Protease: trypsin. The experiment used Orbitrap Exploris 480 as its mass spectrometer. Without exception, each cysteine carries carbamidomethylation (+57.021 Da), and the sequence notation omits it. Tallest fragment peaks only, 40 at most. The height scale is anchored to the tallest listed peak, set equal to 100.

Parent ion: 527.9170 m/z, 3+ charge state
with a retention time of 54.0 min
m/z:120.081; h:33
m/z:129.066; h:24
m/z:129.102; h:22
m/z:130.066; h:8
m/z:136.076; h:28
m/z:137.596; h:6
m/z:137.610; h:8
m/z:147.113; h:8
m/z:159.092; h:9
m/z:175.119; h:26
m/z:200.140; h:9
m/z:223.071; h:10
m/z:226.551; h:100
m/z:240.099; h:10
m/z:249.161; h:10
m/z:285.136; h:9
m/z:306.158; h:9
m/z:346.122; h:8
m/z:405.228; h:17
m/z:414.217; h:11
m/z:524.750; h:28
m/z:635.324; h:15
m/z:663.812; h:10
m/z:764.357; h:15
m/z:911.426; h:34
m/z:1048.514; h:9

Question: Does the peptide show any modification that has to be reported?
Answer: The answer is no.

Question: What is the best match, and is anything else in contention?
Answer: {"EQYIHFETEVMR": "99%"}

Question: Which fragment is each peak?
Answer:
- 175.119: y_1
- 306.158: y_2
- 405.228: y_3
- 635.324: y_5
- 764.357: y_6
- 911.426: y_7
- 524.750: b_8^2
- 240.099: b_2-H2O
- 285.136: int. HF
- 120.081: immonium F
- 136.076: immonium Y

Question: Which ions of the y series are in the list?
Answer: y1, y2, y3, y5, y6 and y7.

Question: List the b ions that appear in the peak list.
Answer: b8.